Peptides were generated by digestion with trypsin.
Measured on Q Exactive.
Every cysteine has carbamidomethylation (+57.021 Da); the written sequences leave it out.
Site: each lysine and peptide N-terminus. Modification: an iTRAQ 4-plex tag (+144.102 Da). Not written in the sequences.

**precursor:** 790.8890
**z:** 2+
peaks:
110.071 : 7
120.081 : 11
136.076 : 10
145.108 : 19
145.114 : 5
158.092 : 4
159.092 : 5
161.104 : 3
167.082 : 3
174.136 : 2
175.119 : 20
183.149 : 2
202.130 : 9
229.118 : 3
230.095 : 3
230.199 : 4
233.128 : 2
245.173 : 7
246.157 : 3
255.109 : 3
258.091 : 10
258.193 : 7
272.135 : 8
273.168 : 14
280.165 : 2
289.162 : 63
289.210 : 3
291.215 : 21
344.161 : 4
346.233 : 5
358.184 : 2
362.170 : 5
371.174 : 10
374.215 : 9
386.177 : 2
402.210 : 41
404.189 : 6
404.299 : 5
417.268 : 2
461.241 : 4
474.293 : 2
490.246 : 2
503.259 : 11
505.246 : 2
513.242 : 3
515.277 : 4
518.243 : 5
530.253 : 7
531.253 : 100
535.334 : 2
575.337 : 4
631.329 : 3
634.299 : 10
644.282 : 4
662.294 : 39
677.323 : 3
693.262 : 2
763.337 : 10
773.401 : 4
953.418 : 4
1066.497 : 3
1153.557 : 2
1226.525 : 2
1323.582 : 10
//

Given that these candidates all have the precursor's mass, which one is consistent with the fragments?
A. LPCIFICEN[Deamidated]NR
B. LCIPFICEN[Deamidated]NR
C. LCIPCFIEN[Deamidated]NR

LPCIFICEN[Deamidated]NR, choice A. Match counts for b and y ions: 11 for A, 8 for B and 7 for C.

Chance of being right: 99%
Ion assignments: 175.119: y1 | 289.162: y2 | 404.189: y3 | 693.262: y5 | 953.418: y7 | 1066.497: y8 | 1226.525: y9 | 1323.582: y10 | 662.294: y10(2+) | 258.193: b1 | 515.277: b3 | 158.092: y1-NH3 | 272.135: y2-NH3 | 386.177: y3-H2O | 230.199: a1 | 371.174: int(PCI) | 518.243: int(PCIF) | 631.329: int(PCIFI) | 120.081: Imm-F | 145.108: cleaved tag